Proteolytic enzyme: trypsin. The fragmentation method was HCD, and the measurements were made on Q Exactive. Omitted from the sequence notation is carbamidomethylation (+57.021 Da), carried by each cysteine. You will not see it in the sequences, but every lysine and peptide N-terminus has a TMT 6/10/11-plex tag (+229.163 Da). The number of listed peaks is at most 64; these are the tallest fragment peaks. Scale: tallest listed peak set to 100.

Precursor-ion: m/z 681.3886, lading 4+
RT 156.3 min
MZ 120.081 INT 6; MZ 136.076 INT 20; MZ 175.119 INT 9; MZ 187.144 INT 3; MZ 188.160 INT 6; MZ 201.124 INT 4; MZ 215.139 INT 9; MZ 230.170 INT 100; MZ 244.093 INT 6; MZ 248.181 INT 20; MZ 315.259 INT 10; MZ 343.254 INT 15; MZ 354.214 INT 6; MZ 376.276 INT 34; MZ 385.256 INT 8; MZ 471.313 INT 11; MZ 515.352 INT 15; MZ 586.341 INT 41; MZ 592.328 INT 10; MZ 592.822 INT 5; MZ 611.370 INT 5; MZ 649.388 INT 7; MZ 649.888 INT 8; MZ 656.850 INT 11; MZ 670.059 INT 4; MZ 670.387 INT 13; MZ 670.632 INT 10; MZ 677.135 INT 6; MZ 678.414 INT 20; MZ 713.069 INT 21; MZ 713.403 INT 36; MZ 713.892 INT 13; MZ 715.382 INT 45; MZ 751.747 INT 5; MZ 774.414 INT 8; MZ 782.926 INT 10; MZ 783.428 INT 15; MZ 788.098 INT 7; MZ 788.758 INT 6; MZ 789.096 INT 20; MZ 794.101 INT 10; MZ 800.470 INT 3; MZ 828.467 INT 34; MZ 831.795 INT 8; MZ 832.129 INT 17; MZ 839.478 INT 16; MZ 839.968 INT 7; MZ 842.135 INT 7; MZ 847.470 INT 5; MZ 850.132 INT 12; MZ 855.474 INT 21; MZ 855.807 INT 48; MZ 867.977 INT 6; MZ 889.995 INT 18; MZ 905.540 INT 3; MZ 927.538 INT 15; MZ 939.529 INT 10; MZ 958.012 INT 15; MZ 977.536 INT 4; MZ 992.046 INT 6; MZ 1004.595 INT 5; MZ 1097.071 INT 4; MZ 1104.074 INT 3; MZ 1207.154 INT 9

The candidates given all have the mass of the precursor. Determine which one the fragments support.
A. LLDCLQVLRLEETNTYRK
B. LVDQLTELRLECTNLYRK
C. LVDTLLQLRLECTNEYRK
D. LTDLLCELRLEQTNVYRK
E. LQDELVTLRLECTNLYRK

E, namely LQDELVTLRLECTNLYRK. Looking at matched b and y ions, we get 3 for A, 8 for B, 3 for C, 3 for D and 14 for E.

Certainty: firm, 99%
Peak assignments: [(230.170, "intact tag"), (715.382, "b4"), (586.341, "b3"), (713.403, "y15+++ isotope"), (828.467, "b5"), (376.276, "y1"), (713.069, "y15+++"), (678.414, "y3-NH3"), (136.076, "immonium Y"), (889.995, "y12-NH3++"), (839.478, "y11-NH3++"), (515.352, "y2-NH3"), (958.012, "b14++"), (343.254, "b1"), (783.428, "y10-NH3++ isotope"), (927.538, "b6"), (656.850, "y8++"), (471.313, "b2"), (794.101, "y17+++"), (315.259, "a1"), (939.529, "y13-NH3++"), (782.926, "y10-NH3++"), (592.328, "y7++"), (215.139, "TL internal"), (649.888, "b9++ isotope"), (649.388, "b9++"), (677.135, "p-NH3++++"), (244.093, "QD internal"), (201.124, "VT internal"), (670.059, "y14+++"), (187.144, "TL-CO internal"), (905.540, "y5-NH3"), (800.470, "a5")]